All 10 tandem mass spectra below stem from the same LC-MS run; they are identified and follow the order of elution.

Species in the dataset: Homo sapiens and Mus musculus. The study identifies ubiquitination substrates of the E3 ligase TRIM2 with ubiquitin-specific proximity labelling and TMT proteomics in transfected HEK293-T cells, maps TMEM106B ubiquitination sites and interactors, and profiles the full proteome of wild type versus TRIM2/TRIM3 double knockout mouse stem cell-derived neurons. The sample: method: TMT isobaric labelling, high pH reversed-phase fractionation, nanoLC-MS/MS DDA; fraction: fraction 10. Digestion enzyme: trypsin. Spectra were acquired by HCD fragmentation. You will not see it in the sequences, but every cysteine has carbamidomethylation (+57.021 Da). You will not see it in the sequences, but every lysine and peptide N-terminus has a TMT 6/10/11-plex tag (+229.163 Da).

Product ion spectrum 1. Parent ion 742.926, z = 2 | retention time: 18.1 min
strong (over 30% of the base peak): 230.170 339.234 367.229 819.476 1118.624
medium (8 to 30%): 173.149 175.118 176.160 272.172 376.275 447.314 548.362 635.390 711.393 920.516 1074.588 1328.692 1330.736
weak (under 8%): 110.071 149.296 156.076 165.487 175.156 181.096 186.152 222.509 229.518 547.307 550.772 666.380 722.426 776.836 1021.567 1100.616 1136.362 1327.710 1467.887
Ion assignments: 230.170 whole tag, 367.229 b1+, 1118.624 y9+, 819.476 y6+, 339.234 a1+, 376.275 y1+, 635.390 y4+, 548.362 y3+, 447.314 y2+, 920.516 y7+, 1100.616 y9-H2O+, 722.426 y5+, 666.380 b4+, 1021.567 y8+, 110.071 immonium H
Call: HPTTPSSTAK
Assignment confidence: 0.99
Modified residues: only the fixed ones
Bond coverage: 9 of 9
Precursor neutral mass: 1483.837 Da

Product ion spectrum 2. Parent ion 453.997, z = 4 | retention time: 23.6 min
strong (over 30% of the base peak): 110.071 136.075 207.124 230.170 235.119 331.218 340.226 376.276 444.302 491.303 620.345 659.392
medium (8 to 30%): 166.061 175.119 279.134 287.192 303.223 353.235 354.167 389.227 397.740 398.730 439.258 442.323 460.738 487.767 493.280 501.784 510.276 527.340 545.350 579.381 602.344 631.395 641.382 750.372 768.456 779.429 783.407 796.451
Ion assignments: 136.075 immonium Y, 110.071 immonium H, 230.170 whole tag, 376.276 y1+, 491.303 y2+, 331.218 b1+, 207.124 internal-HP-CO, 659.392 b4+, 235.119 internal-HP, 620.345 y3+, 444.302 b2+, 783.407 y4+, 545.350 b3+, 796.451 b5+, 779.429 b5-NH3+, 303.223 a1+, 398.730 b5++, 460.738 y5++, 768.456 a5+, 527.340 b3-H2O+, 641.382 b4-H2O+, 631.395 a4+
Call: TLTNHPHYEDK
Assignment confidence: 0.99
Modified residues: only the fixed ones
Bond coverage: 10 of 10
Source protein: Protein C-mannosyl-transferase DPY19L3 (Dpy19l3, Q71B07)
Protein positions: 592-602
Precursor neutral mass: 1811.959 Da

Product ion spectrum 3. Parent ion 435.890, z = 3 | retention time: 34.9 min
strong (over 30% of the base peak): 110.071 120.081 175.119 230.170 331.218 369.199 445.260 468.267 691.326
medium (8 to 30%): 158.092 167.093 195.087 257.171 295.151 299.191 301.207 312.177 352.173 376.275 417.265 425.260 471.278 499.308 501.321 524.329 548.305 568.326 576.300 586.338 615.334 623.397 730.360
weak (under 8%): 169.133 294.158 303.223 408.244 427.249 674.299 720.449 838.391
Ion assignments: 445.260 b2+, 691.326 b4+, 369.199 y3+, 175.119 y1+, 120.081 immonium F, 230.170 whole tag, 468.267 y4+, 331.218 b1+, 110.071 immonium H, 576.300 b3+, 615.334 y5+, 195.087 internal-GH, 548.305 a3+, 417.265 a2+, 352.173 y3-NH3+, 730.360 y6+, 312.177 y2+, 295.151 y2-NH3+, 158.092 y1-NH3+, 167.093 internal-GH-CO, 674.299 b4-NH3+, 838.391 b5+, 427.249 b2-H2O+, 303.223 a1+
Call: TNMDFVGHR
Assignment confidence: 0.99
Modified residues: only the fixed ones
Bond coverage: 8 of 8
Precursor neutral mass: 1304.648 Da

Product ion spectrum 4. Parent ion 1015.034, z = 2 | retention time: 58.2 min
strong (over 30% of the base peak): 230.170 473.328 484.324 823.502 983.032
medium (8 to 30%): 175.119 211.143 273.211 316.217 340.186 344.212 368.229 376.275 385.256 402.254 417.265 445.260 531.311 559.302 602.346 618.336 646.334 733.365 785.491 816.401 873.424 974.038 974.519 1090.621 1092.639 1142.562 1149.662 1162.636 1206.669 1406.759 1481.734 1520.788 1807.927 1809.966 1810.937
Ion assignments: 983.032 precursor-CH4SO++, 230.170 whole tag, 484.324 y4+, 823.502 y7+, 175.119 y1+, 1149.662 y11+, 344.212 b1+, 385.256 y3+, 559.302 b3+, 445.260 b2+, 368.229 y3-NH3+, 1092.639 y10+, 873.424 b7-CH4SO+, 646.334 b4+, 733.365 b5+, 531.311 a3+, 340.186 internal-PLE, 1406.759 y14-CH4SO+, 316.217 a1+, 1142.562 b10-CH4SO+, 816.401 b6-CH4SO+, 618.336 a4+, 1481.734 b13-CH4SO+, 417.265 a2+
Call: NTNSSM(+15.99)GPATPLEVPLR
Assignment confidence: 0.99
Modified residues: oxidation on M6
Bond coverage: 11 of 16
Source protein: Tudor and KH domain-containing protein (Tdrkh, Q80VL1)
Protein positions: 239-255
Precursor neutral mass: 2028.053 Da

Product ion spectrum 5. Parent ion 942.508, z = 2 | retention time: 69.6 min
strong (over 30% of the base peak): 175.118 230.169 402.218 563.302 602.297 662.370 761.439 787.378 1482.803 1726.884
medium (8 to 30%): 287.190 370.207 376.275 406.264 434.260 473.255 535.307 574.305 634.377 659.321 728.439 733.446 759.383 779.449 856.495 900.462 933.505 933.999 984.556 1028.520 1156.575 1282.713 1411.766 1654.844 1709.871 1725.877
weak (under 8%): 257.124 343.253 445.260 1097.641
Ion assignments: 230.169 whole tag, 402.218 b2+, 1482.803 y13+, 787.378 b6+, 175.118 y1+, 602.297 b4+, 1282.713 y11+, 1028.520 b8+, 900.462 b7+, 287.190 b1+, 1156.575 b9+, 933.999 precursor-NH3++, 473.255 b3+, 574.305 a4+, 659.321 b5+, 856.495 y7+, 984.556 y8+, 759.383 a6+, 1411.766 y12+, 933.505 precursor-H2O++, 728.439 y6+, 370.207 internal-QLQ, 257.124 internal-QQ, 445.260 a3+, 1097.641 y9+
Call: GDAEGQLQQLQQALR
Assignment confidence: 0.99
Modified residues: only the fixed ones
Bond coverage: 10 of 14
Source protein: Rootletin (Crocc, Q8CJ40)
Protein positions: 1799-1813
Precursor neutral mass: 1883.001 Da

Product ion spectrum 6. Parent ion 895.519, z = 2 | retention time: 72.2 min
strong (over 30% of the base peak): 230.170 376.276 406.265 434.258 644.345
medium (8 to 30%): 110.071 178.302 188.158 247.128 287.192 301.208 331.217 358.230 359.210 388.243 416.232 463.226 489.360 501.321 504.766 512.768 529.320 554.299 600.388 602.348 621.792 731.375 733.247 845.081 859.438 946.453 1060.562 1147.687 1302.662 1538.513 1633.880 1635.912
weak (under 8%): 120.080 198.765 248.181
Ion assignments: 230.170 whole tag, 644.345 b4+, 376.276 y1+, 489.360 y2+, 331.217 a1+, 359.210 b1+, 416.232 b2+, 731.375 b5+, 946.453 b7+, 529.320 b3+, 859.438 b6+, 501.321 a3+, 600.388 y3-H2O+, 388.243 a2+
Call: EGIDSQSLIELK
Assignment confidence: 0.99
Modified residues: only the fixed ones
Bond coverage: 9 of 11
Precursor neutral mass: 1789.023 Da

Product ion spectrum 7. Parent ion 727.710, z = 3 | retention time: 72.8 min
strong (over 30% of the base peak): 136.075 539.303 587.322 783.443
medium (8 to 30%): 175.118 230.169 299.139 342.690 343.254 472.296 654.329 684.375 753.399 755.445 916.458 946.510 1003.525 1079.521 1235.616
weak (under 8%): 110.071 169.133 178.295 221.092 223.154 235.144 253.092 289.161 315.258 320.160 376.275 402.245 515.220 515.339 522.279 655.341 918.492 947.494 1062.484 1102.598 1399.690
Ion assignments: 587.322 b3+, 136.075 immonium Y, 539.303 y4+, 783.443 b5+, 1003.525 b7+, 684.375 b4+, 1079.521 y8+, 654.329 y5+, 230.169 whole tag, 753.399 y6+, 755.445 a5+, 472.296 b2+, 916.458 y7+, 175.118 y1+, 1235.616 y10+, 343.254 b1+, 946.510 b6+, 253.092 internal-DH, 221.092 internal-YG, 402.245 y3+, 522.279 y4-NH3+, 110.071 immonium H, 1102.598 b8+, 320.160 internal-VYG, 315.258 a1+, 289.161 y2+, 515.220 internal-YVDH
Call: IEDPVYGVYYVDHINR
Assignment confidence: 0.99
Modified residues: only the fixed ones
Bond coverage: 15 of 15
Source protein: Membrane-associated guanylate kinase, WW and PDZ domain-containing protein 1 (Magi1, Q6RHR9)
Protein positions: 368-383
Precursor neutral mass: 2180.108 Da

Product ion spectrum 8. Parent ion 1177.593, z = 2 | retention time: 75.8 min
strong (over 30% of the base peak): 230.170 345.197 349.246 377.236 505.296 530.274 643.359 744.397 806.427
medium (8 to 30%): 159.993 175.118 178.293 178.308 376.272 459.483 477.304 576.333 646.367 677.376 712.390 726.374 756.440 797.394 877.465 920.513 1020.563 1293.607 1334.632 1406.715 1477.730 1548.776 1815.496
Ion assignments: 230.170 whole tag, 530.274 y4-NH3+, 505.296 b2+, 806.427 b5+, 377.236 b1+, 349.246 a1+, 576.333 b3+, 877.465 b6+, 175.118 y1+, 1548.776 y14+, 677.376 b4+, 1406.715 y12+, 477.304 a2+, 646.367 y5+, 1293.607 y11+, 1477.730 y13+
Call: FQATEAALSSSQEEVVCLR
Assignment confidence: 0.99
Modified residues: only the fixed ones
Bond coverage: 10 of 18
Precursor neutral mass: 2353.171 Da

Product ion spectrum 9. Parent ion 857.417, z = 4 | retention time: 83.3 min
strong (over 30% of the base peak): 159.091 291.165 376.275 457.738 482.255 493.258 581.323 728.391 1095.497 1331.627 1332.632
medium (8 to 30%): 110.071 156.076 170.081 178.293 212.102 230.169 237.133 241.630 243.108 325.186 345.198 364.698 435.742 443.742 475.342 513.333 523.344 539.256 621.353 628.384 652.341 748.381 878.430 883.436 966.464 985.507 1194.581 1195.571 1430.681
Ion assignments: 493.258 b6++, 482.255 b2+, 728.391 b4+, 581.323 b3+, 159.091 immonium W, 1332.632 y12+ isotope, 1331.627 y12+, 291.165 b3++, 457.738 b5++, 1095.497 y10+, 230.169 whole tag, 652.341 y6+, 212.102 internal-PN, 345.198 b1+, 1194.581 y11+, 364.698 b4++, 325.186 internal-PNL, 110.071 immonium H, 966.464 y9+, 241.630 b2++, 985.507 b6+, 539.256 y5+, 237.133 internal-HV
Call: DHVFWAVSGVDDDPNLVHVEAQDLSGGYR
Assignment confidence: 0.90
Modified residues: only the fixed ones
Bond coverage: 12 of 28
Source protein: VPS10 domain-containing receptor SorCS2 (Sorcs2, Q9EPR5)
Protein positions: 292-320
Precursor neutral mass: 3425.639 Da

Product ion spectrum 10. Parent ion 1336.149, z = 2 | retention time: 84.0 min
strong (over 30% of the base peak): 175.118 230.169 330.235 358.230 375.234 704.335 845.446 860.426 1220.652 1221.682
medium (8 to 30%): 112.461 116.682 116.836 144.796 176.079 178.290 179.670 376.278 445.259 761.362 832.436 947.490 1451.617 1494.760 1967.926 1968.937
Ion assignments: 375.234 y3+, 230.169 whole tag, 704.335 b5+, 358.230 b1+, 175.118 y1+, 1220.652 y11+, 860.426 b7+, 845.446 y8+, 330.235 a1+, 1968.937 y19+ isotope, 1451.617 b13+, 1967.926 y19+, 832.436 a7+, 761.362 b6+, 445.259 b2+
Call: QSSGDGVSCAASDYLVGQVADSLR
Assignment confidence: 0.90
Modified residues: only the fixed ones
Bond coverage: 9 of 23
Precursor neutral mass: 2670.283 Da